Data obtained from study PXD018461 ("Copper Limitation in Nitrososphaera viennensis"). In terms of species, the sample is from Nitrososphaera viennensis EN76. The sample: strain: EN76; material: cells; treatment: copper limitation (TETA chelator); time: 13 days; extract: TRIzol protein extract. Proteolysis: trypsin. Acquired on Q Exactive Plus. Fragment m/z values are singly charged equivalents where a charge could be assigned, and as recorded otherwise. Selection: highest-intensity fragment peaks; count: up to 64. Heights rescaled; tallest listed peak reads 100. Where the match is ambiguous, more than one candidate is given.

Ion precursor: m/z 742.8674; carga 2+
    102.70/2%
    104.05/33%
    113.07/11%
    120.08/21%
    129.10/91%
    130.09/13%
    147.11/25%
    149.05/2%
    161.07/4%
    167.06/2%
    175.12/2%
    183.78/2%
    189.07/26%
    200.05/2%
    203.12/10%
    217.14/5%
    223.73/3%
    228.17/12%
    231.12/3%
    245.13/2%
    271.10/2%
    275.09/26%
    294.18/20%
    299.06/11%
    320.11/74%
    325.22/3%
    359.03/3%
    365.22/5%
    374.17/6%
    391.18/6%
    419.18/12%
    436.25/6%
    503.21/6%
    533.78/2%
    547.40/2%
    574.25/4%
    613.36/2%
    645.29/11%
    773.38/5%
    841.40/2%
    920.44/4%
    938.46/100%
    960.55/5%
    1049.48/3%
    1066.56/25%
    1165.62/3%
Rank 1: GMMVKPFEEAAFK [0.99]
Mods: none | Calculated monoisotopic mass: 1483.7203 Da | Explained intensity: 87% | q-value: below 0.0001 | From protein: peptidylprolyl isomerase (NVIE_018580, A0A060HKV3) | Position in protein: 57-69 | Organism: Nitrososphaera viennensis | Observed mass: 1483.720 Da
Marked peaks: 938.46 y8+ | 129.10 y1-H2O+ | 320.11 b3+ | 104.05 immonium M | 189.07 b2+ | 147.11 y1+ | 1066.56 y9+ | 120.08 immonium F | 294.18 y2+ | 130.09 y1-NH3+ | 419.18 b4+ | 228.17 internal VK | 645.29 internal PFEEAA | 203.12 internal MV-CO | 436.25 y4+ | 503.21 internal PFEE | 374.17 internal PFE | 391.18 a4+ | 365.22 y3+ | 773.38 b7-H2O+ | 161.07 a2+ | 574.25 internal PFEEA | 920.44 b8+ | 1049.48 b9+ | 325.22 internal VKP | 231.12 internal MV | 1165.62 y10+ | 841.40 y7+ | 533.78 y9++ | 245.13 internal PF